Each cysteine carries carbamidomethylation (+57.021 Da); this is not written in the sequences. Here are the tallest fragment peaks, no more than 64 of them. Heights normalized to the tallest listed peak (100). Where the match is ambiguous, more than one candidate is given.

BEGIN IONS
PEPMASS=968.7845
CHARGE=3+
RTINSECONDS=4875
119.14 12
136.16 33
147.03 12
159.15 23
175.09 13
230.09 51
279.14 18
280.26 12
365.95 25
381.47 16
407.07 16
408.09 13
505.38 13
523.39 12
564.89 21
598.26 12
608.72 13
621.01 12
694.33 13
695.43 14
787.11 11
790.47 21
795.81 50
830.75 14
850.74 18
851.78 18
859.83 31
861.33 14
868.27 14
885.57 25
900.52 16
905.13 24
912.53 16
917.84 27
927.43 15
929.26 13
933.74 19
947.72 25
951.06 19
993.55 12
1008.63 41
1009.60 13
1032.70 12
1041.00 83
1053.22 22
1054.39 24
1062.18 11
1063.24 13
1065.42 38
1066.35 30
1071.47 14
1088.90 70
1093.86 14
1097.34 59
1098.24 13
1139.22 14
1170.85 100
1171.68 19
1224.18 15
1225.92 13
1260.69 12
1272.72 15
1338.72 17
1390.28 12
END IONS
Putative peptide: ASYDQFLM[Oxidation]VDEPEGGRADEGLQSVFK
Assignment confidence: highly likely, 90%
Formula: C126H190N32O45S | Theoretical neutral mass: 2903.3284 Da | Precursor mass error: +1.1 ppm | Intensity explained: 27% | Bond coverage: 7 of 25 | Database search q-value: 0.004 | Protein match: DNA-directed RNA polymerase subunit beta (rpoB, A9W8N8) | Protein positions: 33-58 | Species: Methylorubrum extorquens | Neutral mass: 2903.332 Da | Order not shown by the fragments: A1-S2, Y3-Q5, L7-V9, P12-F25
Fragment ions:
* 147.03 = y1
* 795.81 = y15++
* 859.83 = y16++
* 917.84 = y17++
* 1097.34 = y20++
* 1170.85 = y21++
* 159.15 = b2
* 1071.47 = b9
* 1054.39 = b9-NH3
* 694.33 = b6-H2O or y19+++
* 136.16 = Imm-Y

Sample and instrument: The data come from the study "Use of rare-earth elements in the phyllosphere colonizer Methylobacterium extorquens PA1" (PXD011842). The sample derives from Methylorubrum extorquens PA1. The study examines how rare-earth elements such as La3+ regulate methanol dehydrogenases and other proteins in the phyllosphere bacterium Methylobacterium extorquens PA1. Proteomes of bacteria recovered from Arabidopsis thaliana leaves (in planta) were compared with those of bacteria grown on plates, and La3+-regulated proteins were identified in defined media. Conditions of this sample: strain: PA1; material: bacterial cells. Proteolysis: trypsin. Fragmentation by HCD; spectra measured on Orbitrap Fusion. Low-resolution MS/MS; allow 0.5 m/z on fragment masses.